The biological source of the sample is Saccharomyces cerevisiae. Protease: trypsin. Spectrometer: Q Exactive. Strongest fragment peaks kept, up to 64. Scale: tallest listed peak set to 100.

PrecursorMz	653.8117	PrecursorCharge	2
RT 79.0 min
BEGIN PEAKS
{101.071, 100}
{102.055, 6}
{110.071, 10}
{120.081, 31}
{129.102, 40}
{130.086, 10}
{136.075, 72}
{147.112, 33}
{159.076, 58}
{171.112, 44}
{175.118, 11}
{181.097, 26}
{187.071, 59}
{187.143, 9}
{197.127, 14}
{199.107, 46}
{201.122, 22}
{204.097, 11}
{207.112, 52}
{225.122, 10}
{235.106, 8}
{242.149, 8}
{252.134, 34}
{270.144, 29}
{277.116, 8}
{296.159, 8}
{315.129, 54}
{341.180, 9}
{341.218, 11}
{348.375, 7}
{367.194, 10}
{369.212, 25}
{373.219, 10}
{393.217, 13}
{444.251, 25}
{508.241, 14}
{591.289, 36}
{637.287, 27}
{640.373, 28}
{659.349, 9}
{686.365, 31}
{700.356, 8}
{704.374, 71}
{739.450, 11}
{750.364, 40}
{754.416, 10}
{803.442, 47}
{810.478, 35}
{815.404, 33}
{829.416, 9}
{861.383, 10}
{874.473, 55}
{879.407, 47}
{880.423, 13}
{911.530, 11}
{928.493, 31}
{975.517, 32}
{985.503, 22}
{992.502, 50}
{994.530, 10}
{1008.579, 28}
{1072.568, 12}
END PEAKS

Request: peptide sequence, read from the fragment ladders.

The precursor's neutral mass is 1305.609 Da, given m/z 653.8117 and charge 2+.

y ladder, read from the C-terminal end, beginning with water plus a proton (19.018):
y1 147.112: +128.094 = K
y3 393.217: +246.105 = tentatively M(+15.99) + V, order unknown
y4 508.241: +115.024 = D
y5 637.287: +129.046 = E
y6 750.364: +113.077 = L/I
y7 879.407: +129.043 = E
y8 992.502: +113.095 = L/I
Intact peptide (MH+) less the final y ion: 314.11 = a gap (residues unknown)

For the b series, read from the N-terminus and start from a proton (1.007):
b(n) 187.071: +186.064 = tentatively W, or A + D, or E + G, order unknown
b(n) 315.129: +128.058 = Q

The steps fix {186.064}QLELED{246.105}K, where a mass stands for residues that they leave open. Leu and Ile weigh the same, so both are written L.

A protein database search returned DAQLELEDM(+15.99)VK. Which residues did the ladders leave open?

DA weighs 186.064, for the gap of 186.064.
M(+15.99)V weighs 246.104, for the gap of 246.105.
Total: 1305.612 Da calculated, 1305.609 Da from the precursor.

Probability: 99%
Peaks accounted for:
y(1) 147.112
y(3) 393.217
y(4) 508.241
y(5) 637.287
y(6) 750.364
y(7) 879.407
y(8) 992.502
b(2) 187.071
b(3) 315.129
y(1)-H2O 129.102
y(1)-NH3 130.086
y(8)-CH4SO 928.493
a(2) 159.076
immonium Q 101.071
immonium E 102.055